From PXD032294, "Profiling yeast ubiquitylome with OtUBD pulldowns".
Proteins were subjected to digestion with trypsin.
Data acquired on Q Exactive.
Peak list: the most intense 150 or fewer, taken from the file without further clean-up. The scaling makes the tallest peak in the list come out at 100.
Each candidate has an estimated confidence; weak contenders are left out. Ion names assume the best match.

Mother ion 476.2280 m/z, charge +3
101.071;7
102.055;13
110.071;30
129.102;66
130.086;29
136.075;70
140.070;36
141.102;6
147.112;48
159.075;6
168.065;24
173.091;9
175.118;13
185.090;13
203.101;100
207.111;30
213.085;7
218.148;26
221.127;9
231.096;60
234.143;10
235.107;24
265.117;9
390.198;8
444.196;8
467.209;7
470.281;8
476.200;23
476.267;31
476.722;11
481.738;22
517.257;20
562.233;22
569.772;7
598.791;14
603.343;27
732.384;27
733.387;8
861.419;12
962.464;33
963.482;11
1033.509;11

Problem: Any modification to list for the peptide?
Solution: No, none.

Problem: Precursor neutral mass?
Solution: Using (m/z − 1.00728) × 3, the mass is 1425.662 Da.

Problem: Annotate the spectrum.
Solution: 147.112: y(1) +K, 218.148: y(2) +A, 603.343: y(6), 732.384: y(7) +E, 861.419: y(8) +E, 962.464: y(9) +T, 481.738: y(9)^2, 1033.509: y(10) +A, 517.257: y(10)^2, 598.791: y(11)^2 +Y, 231.096: b(2) +TE, 129.102: y(1)-H2O, 130.086: y(1)-NH3, 213.085: b(2)-H2O, 203.101: a(2), 173.091: AT internal, 207.111: YA-CO internal, 235.107: YA internal, 102.055: E immonium, 136.075: Y immonium, 733.387: y(7) 13C

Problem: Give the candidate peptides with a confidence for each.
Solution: TEYATEEGKEAAK
Estimated confidence: 99%